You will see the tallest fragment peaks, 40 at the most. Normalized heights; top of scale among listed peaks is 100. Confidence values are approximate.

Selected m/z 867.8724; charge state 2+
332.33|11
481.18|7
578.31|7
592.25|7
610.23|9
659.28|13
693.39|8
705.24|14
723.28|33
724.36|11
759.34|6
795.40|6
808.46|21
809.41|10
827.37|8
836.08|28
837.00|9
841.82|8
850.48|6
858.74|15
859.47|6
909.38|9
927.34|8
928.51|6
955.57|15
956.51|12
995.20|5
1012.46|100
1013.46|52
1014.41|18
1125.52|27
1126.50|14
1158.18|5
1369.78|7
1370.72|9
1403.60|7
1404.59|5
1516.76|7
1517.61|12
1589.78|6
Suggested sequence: AM[Oxidation]M[Oxidation]DEIGFDDFVNAK
Confidence: 99%
Formula: C74H111N17O27S2
Calculated mass: 1733.7277 Da
Intensity explained: 73%
Cleavages seen: 11 of 14
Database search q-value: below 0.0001
Observed mass: 1733.730 Da
Order taken from the database: A1-M2, F11-V12, A14-K15
Peaks accounted for: {"y(3)": 332.33, "b(4)": 481.18, "y(5)": 578.31, "b(5)-H2O": 592.25, "b(5)": 610.23, "y(6)": 693.39, "b(6)-H2O": 705.24, "b(6)": 723.28, "b(6) iso1": 724.36, "y(7)": 808.46, "y(7) iso1": 809.41, "precursor-H2O++": 858.74, "b(8)-H2O": 909.38, "b(8)": 927.34, "y(8)": 955.57, "y(9)": 1012.46, "y(9) iso1": 1013.46, "y(10)": 1125.52, "y(10) iso1": 1126.50, "y(12)": 1369.78, "b(12)": 1403.60, "b(12) iso1": 1404.59, "y(13)": 1516.76, "b(13)": 1517.61}

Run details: Species in the dataset: Bathymodiolus thermophilus and Bathymodiolus azoricus. Conditions of this sample: material: gill tissue. Cleaved with trypsin. MS2 resolution: low (0.5 m/z tolerance).